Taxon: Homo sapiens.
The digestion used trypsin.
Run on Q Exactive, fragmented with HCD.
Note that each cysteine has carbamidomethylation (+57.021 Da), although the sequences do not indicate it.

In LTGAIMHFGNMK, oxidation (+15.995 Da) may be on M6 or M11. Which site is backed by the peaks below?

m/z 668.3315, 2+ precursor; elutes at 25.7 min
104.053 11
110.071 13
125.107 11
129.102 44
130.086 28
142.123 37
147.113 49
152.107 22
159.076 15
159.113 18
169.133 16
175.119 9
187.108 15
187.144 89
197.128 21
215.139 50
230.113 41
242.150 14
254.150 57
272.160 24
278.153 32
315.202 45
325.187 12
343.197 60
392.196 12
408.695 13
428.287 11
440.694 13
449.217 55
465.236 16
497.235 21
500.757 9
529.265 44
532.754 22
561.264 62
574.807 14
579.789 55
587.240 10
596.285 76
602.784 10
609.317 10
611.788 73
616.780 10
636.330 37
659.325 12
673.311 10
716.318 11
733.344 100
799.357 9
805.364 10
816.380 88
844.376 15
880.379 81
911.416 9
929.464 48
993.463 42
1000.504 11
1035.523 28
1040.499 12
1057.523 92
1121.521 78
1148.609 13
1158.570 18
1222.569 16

The site is M6: LTGAIM(ox)HFGNMK. On the basis of y4 at 449.217, y5 at 596.285 and y6 at 733.344, the site that fits is M6, not M11.

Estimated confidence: very strong, 99%
Fragment assignments: 733.344 -> y6, 1057.523 -> y10-CH4SO, 187.144 -> a2, 816.380 -> y7-CH4SO, 880.379 -> y7, 1121.521 -> y10, 596.285 -> y5, 611.788 -> y11(2+), 561.264 -> y10(2+), 343.197 -> b4, 254.150 -> b3-H2O, 449.217 -> y4, 579.789 -> y11-CH4SO(2+), 215.139 -> b2, 147.113 -> y1, 929.464 -> y8-CH4SO, 315.202 -> a4, 529.265 -> y10-CH4SO(2+), 129.102 -> y1-H2O, 993.463 -> y8, 230.113 -> internal-TGA, 636.330 -> precursor-CH4SO(2+), 278.153 -> y2, 130.086 -> y1-NH3, 272.160 -> b3, 532.754 -> y9(2+), 497.235 -> y8(2+), 197.128 -> b2-H2O, 1158.570 -> y11-CH4SO, 465.236 -> y8-CH4SO(2+), 1222.569 -> y11, 159.076 -> internal-TG, 242.150 -> internal-GAI, 110.071 -> Imm-H, 408.695 -> y7-CH4SO(2+), 440.694 -> y7(2+), 659.325 -> precursor-H2O(2+), 1040.499 -> b10-H2O, 325.187 -> b4-H2O, 392.196 -> y3, 716.318 -> y6-NH3, 104.053 -> Imm-M, 1000.504 -> y9-CH4SO, 602.784 -> y11-H2O(2+), 500.757 -> y9-CH4SO(2+)